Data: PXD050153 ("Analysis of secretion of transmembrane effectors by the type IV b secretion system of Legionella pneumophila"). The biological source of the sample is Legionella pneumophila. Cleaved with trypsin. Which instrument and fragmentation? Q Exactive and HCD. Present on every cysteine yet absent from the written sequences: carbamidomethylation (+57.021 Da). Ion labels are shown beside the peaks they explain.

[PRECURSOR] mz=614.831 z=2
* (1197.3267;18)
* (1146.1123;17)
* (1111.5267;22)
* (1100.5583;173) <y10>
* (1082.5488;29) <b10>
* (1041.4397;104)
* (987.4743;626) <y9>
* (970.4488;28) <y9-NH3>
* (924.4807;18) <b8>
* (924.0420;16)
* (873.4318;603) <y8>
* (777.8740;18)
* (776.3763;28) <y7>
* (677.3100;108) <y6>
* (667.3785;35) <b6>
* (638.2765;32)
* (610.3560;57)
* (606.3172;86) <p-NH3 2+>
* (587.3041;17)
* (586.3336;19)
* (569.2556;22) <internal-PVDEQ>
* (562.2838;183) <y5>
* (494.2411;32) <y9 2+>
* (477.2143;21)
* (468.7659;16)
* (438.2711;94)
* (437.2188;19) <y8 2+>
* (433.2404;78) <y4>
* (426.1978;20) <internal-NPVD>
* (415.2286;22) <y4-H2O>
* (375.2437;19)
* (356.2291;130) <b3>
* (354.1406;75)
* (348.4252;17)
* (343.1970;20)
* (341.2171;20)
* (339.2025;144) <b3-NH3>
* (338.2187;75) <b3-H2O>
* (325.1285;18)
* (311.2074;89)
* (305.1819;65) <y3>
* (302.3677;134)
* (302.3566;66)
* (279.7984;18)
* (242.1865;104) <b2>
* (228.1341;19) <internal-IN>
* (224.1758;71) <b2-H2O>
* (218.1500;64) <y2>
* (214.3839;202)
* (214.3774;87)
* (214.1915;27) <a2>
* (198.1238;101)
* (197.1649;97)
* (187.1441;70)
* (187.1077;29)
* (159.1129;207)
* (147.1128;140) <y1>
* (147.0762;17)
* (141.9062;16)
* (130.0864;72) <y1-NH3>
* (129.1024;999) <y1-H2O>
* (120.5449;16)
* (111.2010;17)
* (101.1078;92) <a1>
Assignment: KINPVDEQSAK
Confidence: 99%
Modifications: none; Chemical formula: C52H89N15O19; Theoretical neutral mass: 1227.6459 Da; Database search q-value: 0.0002; Cleavage: one end was not made by the enzyme; Stretches of unproven order: none